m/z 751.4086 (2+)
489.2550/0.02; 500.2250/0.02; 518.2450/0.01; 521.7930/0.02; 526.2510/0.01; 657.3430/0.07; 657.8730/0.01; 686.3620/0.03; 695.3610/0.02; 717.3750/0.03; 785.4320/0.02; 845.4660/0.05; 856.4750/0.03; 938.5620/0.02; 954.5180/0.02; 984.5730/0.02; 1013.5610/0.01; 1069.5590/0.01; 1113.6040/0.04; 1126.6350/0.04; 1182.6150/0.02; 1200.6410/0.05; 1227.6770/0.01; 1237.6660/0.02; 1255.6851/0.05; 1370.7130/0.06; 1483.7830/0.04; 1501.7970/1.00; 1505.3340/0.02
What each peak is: 489.26 = y4, 657.34 = y6 +PA, 785.43 = y7 +K, 856.48 = y8 +A, 984.57 = y9 +K, 1113.60 = y10 +E, 1200.64 = y11 +S, 518.25 = b5, 717.38 = b7 +KA, 845.47 = b8 +K, 1013.56 = b10 +PA, 1126.64 = b11 +L, 1255.69 = b12 +E, 1370.71 = b13 +D, 1237.67 = b12-H2O, 1227.68 = a12, 1501.80 = precursor, 526.25 = int PALED
Plausible peptides:
1. STLSEKAKPALEDL [near certain, 99%]
Mods: none; Precursor error: -0.6 ppm; Explained intensity: 88%; Bonds covered: 10 of 13; From protein: Apolipoprotein A-I (APOA1, P02647); Position in protein: 225-238; Taxon: Homo sapiens; Neutral mass: 1500.803 Da; Order not fixed by the main ion series: S1-L3, P9-A10

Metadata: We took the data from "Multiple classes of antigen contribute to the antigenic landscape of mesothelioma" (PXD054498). The sample was taken from Homo sapiens. Conditions of this sample: material: pleural effusion cells; clinical group: epithelioid malignant pleural mesothelioma; extract: HLA class I peptides (W6/32 immunoprecipitation). Digestion: none; peptides measured without protease treatment. Instrument used: Bruker Daltonics timsTOF series.